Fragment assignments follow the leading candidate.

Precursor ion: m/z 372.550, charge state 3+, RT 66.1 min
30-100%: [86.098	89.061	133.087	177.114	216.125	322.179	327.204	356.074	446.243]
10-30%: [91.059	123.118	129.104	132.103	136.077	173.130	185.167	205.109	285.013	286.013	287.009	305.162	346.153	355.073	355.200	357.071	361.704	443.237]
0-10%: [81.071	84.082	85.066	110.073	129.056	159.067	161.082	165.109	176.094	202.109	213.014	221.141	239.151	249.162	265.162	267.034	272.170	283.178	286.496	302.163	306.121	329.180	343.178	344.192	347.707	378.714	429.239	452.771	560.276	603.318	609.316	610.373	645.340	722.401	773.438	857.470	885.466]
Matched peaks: imm L/I 86.098, imm Y 136.077, y1 132.103, b6++ 361.704, b5++ 305.162, b7++ 443.237, a2 173.130, b6 722.401, b7 885.466, imm H 110.073, b5 609.316, a7 857.470
What it could be:
  SLHDRIYVI | 98%
Formula: C51H82N14O14
Intensity explained: 23%
Backbone bonds with an ion: 4 of 8
Neutral mass: 1114.628 Da
Stretches of unproven order: S1-R5

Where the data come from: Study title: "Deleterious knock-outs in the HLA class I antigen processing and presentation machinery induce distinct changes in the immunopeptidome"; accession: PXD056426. Origin (species): Homo sapiens. Protease digestion: not performed. The peptide ions were fragmented by HCD; the mass spectrometer was Q Exactive HF.